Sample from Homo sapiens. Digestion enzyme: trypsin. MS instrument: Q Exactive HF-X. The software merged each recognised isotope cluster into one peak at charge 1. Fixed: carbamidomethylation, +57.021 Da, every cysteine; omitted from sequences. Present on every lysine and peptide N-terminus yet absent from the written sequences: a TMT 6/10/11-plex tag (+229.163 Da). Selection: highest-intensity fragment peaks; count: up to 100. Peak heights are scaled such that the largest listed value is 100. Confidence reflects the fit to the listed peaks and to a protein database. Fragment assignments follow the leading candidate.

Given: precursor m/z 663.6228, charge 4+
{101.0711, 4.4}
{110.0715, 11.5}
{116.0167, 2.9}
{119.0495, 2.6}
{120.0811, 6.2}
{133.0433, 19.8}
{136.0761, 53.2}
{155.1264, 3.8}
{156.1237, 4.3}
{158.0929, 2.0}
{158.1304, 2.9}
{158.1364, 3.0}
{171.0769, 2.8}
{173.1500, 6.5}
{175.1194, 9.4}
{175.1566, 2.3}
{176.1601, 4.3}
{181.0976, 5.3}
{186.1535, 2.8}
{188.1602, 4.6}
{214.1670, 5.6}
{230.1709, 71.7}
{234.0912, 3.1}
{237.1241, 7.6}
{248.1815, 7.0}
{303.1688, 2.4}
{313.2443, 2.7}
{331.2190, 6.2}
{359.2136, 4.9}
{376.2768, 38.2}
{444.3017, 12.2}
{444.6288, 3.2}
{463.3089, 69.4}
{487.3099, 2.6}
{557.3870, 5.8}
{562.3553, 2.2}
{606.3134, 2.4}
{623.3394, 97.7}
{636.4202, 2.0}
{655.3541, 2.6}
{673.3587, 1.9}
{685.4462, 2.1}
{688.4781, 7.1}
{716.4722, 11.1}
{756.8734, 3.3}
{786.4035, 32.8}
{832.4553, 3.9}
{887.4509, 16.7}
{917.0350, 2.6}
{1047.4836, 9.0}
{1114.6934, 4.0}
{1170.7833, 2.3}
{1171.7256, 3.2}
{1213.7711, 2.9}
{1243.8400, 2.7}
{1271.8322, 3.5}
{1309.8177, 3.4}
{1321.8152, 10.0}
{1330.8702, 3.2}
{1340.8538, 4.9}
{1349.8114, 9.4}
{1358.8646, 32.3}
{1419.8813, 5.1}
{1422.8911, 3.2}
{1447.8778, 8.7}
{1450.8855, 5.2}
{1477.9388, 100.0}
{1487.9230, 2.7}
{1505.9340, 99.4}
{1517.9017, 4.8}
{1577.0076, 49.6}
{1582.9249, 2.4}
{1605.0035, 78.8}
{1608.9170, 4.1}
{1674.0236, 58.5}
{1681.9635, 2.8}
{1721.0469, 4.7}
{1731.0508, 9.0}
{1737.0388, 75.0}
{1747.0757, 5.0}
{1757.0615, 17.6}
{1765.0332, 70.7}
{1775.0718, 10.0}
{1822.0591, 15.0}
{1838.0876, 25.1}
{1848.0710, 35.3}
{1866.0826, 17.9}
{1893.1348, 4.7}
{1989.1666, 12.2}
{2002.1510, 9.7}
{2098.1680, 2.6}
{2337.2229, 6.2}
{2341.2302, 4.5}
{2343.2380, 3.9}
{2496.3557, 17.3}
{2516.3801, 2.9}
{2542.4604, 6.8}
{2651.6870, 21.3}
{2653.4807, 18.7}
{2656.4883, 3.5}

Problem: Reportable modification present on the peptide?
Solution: No, none.

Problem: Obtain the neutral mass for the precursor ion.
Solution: It is 2650.462 Da, since (m/z − 1.00728) × 4 gives that value.

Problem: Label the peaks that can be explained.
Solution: a7 at 1477.9388; b7 at 1505.9340; y3 at 623.3394; b8 at 1605.0035; a9 at 1737.0388; intact tag at 230.1709; b9 at 1765.0332; y2 at 463.3089; immonium Y at 136.0761; a8 at 1577.0076; y1 at 376.2768; b10-H2O at 1848.0710; y4 at 786.4035; b6 at 1358.8646; a10 at 1838.0876; immonium C(cam) at 133.0433; b10 at 1866.0826; y5 at 887.4509; b2 at 716.4722; y6 at 1047.4836; a2 at 688.4781; a1 at 331.2190; immonium F at 120.0811; b6-H2O at 1340.8538; b1 at 359.2136; b5 at 1271.8322; a6 at 1330.8702; b7-H2O at 1487.9230; a5 at 1243.8400; y3-NH3 at 606.3134; y3-H2O^2 at 303.1688; b4 at 1170.7833; b5^2 at 636.4202

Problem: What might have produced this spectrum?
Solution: EKPKTSFVCTYCSK
Reliability: 99%

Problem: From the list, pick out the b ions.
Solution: b1, b2, b4, b5, b6, b7, b8, b9 and b10.

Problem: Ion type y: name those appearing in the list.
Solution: y1, y2, y3, y4, y5 and y6.